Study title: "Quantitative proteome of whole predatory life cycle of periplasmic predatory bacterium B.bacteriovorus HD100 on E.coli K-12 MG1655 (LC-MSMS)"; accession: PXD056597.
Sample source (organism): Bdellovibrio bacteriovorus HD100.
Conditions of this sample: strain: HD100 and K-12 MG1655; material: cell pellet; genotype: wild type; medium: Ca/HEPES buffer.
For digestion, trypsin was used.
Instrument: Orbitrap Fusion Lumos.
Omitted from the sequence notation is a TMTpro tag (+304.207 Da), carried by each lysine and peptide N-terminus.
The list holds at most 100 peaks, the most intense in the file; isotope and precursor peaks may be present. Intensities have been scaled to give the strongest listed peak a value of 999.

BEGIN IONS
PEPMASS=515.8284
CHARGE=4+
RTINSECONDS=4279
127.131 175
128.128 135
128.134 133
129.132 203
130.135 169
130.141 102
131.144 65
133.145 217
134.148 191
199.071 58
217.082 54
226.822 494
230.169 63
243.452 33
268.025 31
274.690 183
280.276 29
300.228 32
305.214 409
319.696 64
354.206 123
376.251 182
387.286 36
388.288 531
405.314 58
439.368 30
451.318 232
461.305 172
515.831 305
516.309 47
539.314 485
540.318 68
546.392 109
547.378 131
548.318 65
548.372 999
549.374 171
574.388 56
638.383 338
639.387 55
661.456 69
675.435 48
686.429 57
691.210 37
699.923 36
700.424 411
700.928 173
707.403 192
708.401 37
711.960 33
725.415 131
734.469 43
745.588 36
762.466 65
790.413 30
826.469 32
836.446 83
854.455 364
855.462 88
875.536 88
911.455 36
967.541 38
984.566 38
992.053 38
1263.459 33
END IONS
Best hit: AYVSELKLPK
Probability: 0.99
Mods: only the fixed ones | Theoretical neutral mass: 2059.2863 Da | Explained intensity: 74% | Source protein: Uncharacterized protein (Bd1924, Q6MLT1) | Precursor neutral mass: 2059.284 Da
Assigned peaks:
y_1	451.318
y_2	548.372
y_2²⁺	274.690
y_3	661.456
y_4²⁺	547.378
y_7²⁺	711.960
b_1	376.251
b_2	539.314
b_3	638.383
b_4	725.415
b_5	854.455
b_6	967.541
b_7²⁺	700.424
b_4-H2O	707.403
b_5-H2O	836.446
parent⁴⁺	515.831
internal SE-H2O	199.071
internal SE	217.082
internal LK	546.392
internal ELK	675.435
internal SELK	762.466
tag ion	305.214
reporter ion	127.131
reporter ion	128.128
reporter ion	128.134
reporter ion	129.132
reporter ion	130.135
reporter ion	130.141
reporter ion	131.144
reporter ion	133.145
reporter ion	134.148
b_2 M+1	540.318
y_2 M+1	549.374
b_3 M+1	639.387
b_7²⁺ M+1	700.928
b_4-H2O M+1	708.401
b_5 M+1	855.462